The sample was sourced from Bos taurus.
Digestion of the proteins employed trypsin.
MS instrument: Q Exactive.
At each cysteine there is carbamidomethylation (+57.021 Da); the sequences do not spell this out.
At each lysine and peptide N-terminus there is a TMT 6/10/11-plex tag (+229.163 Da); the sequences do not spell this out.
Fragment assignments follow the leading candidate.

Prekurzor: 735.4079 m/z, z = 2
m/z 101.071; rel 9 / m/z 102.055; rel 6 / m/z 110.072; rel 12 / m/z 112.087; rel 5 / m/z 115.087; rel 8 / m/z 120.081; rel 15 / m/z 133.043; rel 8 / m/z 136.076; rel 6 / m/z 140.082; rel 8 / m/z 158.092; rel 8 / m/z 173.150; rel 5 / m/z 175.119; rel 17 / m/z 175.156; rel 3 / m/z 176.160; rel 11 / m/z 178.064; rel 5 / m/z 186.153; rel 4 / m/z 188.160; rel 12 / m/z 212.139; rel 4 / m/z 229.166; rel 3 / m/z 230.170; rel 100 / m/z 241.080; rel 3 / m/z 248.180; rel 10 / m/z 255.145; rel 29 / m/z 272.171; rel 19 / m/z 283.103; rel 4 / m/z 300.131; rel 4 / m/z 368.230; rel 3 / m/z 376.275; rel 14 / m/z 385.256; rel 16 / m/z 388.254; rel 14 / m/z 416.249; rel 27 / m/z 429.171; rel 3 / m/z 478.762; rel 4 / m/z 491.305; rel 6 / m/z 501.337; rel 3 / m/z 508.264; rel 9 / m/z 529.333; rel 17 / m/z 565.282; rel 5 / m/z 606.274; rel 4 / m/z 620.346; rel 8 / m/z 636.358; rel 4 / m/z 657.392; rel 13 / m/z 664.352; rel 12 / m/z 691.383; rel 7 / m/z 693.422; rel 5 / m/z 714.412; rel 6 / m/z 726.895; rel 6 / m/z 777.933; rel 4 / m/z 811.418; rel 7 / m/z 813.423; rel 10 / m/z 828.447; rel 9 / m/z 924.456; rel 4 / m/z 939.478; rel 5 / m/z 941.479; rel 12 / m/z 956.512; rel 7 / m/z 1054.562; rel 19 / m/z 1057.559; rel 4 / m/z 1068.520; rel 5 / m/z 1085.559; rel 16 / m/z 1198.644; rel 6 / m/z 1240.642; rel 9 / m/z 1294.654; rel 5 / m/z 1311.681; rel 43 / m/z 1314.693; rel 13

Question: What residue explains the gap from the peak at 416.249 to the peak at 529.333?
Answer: The observed gap, 113.084, agrees with the residue mass of leucine or isoleucine (L/I), 113.084.

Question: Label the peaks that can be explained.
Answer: 175.12: y1 +R, 272.17: y2 +P, 385.26: y3 +L, 813.42: y7, 941.48: y8 +Q, 1054.56: y9 +L, 416.25: b1 +W, 529.33: b2 +L, 657.39: b3 +Q, 714.41: b4 +G, 956.51: b6 +NQ, 1085.56: b7 +E, 1198.64: b8 +L, 158.09: y1-NH3, 255.15: y2-NH3, 368.23: y3-NH3, 924.46: y8-NH3, 1068.52: b7-NH3, 388.25: a1, 501.34: a2, 1057.56: a7, 726.90: prec-NH3(2+), 300.13: int(QGN), 429.17: int(GNQE), 101.07: immonium Q, 102.06: immonium E, 112.09: immonium R-NH3, 230.17: intact tag

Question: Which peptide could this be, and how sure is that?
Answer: WLQGNQELPR
Estimated confidence: 99%